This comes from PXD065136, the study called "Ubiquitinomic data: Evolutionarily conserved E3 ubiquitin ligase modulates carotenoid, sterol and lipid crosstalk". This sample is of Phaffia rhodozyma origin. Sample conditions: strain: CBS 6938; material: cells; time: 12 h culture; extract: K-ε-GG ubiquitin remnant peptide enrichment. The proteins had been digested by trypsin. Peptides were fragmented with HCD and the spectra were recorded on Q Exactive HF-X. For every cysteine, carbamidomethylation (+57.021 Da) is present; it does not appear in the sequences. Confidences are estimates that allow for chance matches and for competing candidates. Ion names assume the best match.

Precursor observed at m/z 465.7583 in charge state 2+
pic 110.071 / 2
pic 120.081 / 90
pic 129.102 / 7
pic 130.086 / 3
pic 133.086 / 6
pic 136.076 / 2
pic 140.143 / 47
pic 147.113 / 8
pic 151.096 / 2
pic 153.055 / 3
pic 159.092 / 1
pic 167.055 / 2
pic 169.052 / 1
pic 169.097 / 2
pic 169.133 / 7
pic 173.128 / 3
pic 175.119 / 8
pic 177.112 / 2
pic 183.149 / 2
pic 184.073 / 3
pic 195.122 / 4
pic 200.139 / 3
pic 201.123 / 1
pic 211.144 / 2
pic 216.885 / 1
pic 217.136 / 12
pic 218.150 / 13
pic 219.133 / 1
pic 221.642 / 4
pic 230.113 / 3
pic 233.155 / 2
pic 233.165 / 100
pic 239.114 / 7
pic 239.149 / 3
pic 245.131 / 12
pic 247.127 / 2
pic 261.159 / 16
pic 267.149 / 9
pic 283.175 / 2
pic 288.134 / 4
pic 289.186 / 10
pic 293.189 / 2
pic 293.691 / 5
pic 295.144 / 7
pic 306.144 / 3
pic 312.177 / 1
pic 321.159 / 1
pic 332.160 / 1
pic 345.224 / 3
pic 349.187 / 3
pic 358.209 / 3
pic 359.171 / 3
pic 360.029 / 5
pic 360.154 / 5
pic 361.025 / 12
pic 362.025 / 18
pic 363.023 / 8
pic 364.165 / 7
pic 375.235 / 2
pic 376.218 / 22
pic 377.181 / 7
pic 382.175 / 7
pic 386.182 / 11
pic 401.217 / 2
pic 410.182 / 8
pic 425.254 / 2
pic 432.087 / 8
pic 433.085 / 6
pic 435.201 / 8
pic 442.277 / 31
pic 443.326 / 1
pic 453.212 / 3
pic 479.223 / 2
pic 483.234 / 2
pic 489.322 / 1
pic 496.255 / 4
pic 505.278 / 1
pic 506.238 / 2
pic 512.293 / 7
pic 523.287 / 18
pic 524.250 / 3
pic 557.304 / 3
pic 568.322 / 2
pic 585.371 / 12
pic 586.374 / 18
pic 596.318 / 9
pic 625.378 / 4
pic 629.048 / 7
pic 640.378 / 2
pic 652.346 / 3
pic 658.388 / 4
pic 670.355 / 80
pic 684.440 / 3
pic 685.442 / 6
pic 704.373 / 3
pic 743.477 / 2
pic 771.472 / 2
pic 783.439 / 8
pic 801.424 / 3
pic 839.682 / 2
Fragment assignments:
- 120.081: Imm-F
- 129.102: y1-H2O
- 130.086: y1-NH3
- 147.113: y1
- 200.139: y2-H2O
- 201.123: y2-NH3
- 218.150: y2
- 230.113: SAA internal
- 233.165: a2
- 261.159: b2
- 267.149: FF-CO internal
- 288.134: FSA-H2O internal
- 289.186: y3
- 295.144: FF internal
- 306.144: FSA internal
- 358.209: y4-H2O
- 364.165: FFS-H2O internal
- 376.218: y4
- 377.181: FSAA internal
- 382.175: FFS internal
- 453.212: FFSA internal
- 505.278: y5-H2O
- 523.287: y5
- 652.346: y6-H2O
- 670.355: y6
- 783.439: y7
Call: FIFFSAAK
Chance of being right: 99%
Alternative assignments: nothing close
Formula: C48H67N9O10
Explained intensity: 52%
Organism: Phaffia rhodozyma
Neutral mass: 929.502 Da
Residues whose order the peaks leave open: none
Likely also present: THFPLPFDPAVR/3 at m/z 466.25, with y1 175.119, b2 239.114, y3 345.224, b3 386.182, y4 442.277, b4 483.234, y5 557.304, b5 596.318, y6 704.373, y7 801.424